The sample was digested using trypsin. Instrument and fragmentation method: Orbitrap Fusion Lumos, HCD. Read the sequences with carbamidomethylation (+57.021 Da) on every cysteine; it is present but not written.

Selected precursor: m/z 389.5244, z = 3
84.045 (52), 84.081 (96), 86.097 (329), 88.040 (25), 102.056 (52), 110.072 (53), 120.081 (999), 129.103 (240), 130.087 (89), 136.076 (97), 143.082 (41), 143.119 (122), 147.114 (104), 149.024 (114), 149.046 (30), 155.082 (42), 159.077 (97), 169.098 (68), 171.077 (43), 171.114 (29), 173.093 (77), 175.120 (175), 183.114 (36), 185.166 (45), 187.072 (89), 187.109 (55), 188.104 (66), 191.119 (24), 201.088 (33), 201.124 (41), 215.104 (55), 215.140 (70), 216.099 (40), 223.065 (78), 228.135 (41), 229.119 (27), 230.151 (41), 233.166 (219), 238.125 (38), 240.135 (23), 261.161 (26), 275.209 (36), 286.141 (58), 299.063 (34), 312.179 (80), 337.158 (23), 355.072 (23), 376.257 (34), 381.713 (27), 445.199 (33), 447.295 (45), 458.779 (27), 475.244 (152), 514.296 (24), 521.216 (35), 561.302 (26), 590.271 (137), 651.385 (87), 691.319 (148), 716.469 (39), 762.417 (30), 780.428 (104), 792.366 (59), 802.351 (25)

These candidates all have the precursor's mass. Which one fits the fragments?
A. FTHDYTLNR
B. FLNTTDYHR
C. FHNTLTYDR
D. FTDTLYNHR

B fits best. The matched b and y ions number 1 for A, 8 for B, 1 for C and 2 for D.

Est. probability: 0.99
Assigned peaks: [(175.12, "y1+"), (312.18, "y2+"), (475.24, "y3+"), (238.13, "y3++"), (590.27, "y4+"), (691.32, "y5+"), (792.37, "y6+"), (261.16, "b2+"), (337.16, "y5-H2O++"), (445.20, "y7-NH3++"), (233.17, "a2+"), (188.10, "int NT-CO"), (216.10, "int NT"), (228.14, "int LN"), (86.10, "immonium L/I"), (88.04, "immonium D"), (110.07, "immonium H"), (120.08, "immonium F"), (136.08, "immonium Y")]